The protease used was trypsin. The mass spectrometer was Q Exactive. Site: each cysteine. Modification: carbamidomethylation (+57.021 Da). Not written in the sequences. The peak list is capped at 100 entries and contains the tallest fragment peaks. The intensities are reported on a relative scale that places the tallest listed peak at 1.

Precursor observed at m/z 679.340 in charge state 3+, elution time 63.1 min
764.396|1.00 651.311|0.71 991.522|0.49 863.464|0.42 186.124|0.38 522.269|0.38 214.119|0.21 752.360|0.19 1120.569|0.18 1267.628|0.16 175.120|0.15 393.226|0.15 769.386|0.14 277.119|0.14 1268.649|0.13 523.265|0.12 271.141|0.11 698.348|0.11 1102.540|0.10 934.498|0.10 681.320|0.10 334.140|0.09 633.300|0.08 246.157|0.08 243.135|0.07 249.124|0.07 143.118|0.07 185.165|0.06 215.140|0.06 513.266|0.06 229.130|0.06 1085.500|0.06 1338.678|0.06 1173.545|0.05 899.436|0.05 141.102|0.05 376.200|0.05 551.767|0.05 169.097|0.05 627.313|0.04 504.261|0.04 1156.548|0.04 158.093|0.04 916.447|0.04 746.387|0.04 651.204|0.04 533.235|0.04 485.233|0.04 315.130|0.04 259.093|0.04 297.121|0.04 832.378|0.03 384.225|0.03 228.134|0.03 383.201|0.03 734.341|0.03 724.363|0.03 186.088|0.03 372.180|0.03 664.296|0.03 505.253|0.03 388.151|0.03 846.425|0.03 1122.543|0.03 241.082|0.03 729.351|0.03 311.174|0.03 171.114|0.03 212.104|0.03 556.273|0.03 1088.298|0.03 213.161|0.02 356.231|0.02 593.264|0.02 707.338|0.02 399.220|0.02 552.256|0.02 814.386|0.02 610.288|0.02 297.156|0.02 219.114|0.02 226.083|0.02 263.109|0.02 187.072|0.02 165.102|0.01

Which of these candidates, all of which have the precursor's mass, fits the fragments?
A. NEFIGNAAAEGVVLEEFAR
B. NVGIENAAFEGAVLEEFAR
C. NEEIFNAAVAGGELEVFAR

Answer: B
b and y ions matched to peaks: 8 for A, 21 for B and 7 for C.

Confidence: 0.99
Fragment annotation: {"764.396": "y6", "651.311": "y5", "991.522": "y9", "863.464": "y7", "186.124": "a2", "522.269": "y4", "214.119": "b2", "752.360": "b8-17", "1120.569": "y10", "1267.628": "y11", "175.120": "y1", "393.226": "y3", "769.386": "b8", "277.119": "internal FE", "271.141": "b3", "698.348": "b7", "934.498": "y8", "681.320": "b7-17", "334.140": "internal FEG", "633.300": "y5-18", "246.157": "y2", "243.135": "internal IE", "249.124": "internal FE-28", "143.118": "internal GI-28", "185.165": "internal VL-28", "215.140": "internal IE-28", "513.266": "b5", "229.130": "y2-17", "1085.500": "b11-17", "1338.678": "y12", "1173.545": "b12", "899.436": "b9-17", "376.200": "y3-17", "627.313": "b6", "504.261": "y4-18", "158.093": "y1-17", "916.447": "b9", "746.387": "y6-18", "315.130": "internal ENA", "259.093": "internal EE", "297.121": "internal ENA-18", "384.225": "b4", "228.134": "internal GAV", "186.088": "internal NA", "372.180": "internal LEE", "241.082": "internal EE-18", "171.114": "internal GI", "213.161": "internal VL", "356.231": "a4", "610.288": "b6-17", "219.114": "internal AF", "187.072": "internal EG"}